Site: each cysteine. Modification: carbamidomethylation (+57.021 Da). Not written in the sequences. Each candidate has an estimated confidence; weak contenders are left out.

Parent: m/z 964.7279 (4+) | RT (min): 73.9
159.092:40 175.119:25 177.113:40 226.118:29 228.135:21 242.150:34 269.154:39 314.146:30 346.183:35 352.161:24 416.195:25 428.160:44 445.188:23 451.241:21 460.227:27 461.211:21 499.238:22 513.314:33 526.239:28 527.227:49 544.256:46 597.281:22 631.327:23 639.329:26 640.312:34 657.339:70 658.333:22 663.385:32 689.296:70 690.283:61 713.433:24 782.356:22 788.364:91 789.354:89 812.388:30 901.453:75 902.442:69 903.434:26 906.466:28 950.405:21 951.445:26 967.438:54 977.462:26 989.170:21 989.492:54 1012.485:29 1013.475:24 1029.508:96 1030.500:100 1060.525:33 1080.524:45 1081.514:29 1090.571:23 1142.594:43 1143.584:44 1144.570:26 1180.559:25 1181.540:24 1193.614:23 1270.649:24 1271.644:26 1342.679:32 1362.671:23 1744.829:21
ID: QNAMVLPQWNANANAILYVTDGEAQIQIVNDN(+0.98)GNR 65% or QNAMVLPQWNANANAILYVTDGEAQ(+0.98)IQIVNDNGNR 10% or QNAMVLPQWNANANAILYVTDGEAQIQIVN(+0.98)DNGNR 5% or something unlisted 20%
Fragment assignments for the first candidate: 159.092 (W immonium), 175.119 (y1), 226.118 (internal PQ), 242.150 (internal QI), 314.146 (b3), 346.183 (y3), 416.195 (internal NAMV), 428.160 (b4-17), 445.188 (b4), 461.211 (y4), 526.239 (b5-18), 527.227 (b5-17), 544.256 (b5), 597.281 (internal PQWNA), 639.329 (b6-18), 640.312 (b6-17), 657.339 (b6), 690.283 (y6), 789.354 (y7), 902.442 (y8), 1012.485 (y9-18), 1013.475 (y9-17), 1030.500 (y9), 1060.525 (y19(2+)), 1143.584 (y10), 1271.644 (y11), 1342.679 (y12), 1744.829 (y16)

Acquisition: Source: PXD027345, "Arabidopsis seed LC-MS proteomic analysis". organism=Arabidopsis thaliana. The study follows total protein levels in Arabidopsis seeds at five physiological stages of germination: dry seed and 6, 26, 48 and 72 hours after imbibition, each in three biological replicates. The proteome was compared with total and polysome-associated mRNA from the same extracts to test whether changes in polysome association precede changes in protein abundance. The sample: strain: Columbia-0; material: germinating seeds; genotype: wild type; extract: total protein, chloroform/methanol precipitation, tryptic digest. Proteins were proteolysed with trypsin. Recorded with HCD fragmentation (instrument: Q Exactive HF).